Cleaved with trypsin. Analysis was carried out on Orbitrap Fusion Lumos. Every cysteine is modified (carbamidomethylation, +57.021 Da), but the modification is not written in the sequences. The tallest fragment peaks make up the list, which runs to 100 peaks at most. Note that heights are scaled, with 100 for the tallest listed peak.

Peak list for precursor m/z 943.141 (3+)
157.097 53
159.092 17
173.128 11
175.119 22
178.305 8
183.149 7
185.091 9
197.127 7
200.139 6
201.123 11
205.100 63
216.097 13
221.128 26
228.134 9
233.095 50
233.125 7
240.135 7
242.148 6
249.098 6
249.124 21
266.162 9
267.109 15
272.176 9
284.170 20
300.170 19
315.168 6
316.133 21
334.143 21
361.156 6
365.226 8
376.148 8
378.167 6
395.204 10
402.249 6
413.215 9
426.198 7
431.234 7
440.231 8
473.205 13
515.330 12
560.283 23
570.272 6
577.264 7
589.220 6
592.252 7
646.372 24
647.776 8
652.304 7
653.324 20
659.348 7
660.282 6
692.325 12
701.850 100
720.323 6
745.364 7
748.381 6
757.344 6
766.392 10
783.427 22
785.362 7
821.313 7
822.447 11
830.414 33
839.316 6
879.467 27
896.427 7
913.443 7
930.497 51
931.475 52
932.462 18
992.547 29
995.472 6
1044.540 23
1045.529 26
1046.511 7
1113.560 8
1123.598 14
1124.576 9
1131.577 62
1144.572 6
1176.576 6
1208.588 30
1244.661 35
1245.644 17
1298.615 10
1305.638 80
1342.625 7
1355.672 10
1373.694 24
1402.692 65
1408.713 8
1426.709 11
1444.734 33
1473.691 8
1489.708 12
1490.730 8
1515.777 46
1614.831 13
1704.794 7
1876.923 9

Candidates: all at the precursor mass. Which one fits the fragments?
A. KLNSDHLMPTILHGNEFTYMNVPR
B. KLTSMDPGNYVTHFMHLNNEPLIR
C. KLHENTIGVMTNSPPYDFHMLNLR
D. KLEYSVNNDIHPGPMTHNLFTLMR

Choose C, KLHENTIGVMTNSPPYDFHMLNLR.

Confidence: 0.99
Fragment assignments: y1 (175.119), internal-PYD (376.148), y3 (402.249), internal-PPYD (473.205), y4 (515.330), y5 (646.372), y10++ (653.324), internal-PYDFH (660.282), y11++ (701.850), y12++ (745.364), y6 (783.427), y7 (930.497), b9 (992.547), y8 (1045.529), b10 (1123.598), y9 (1208.588), y10 (1305.638), y11 (1402.692), y12 (1489.708)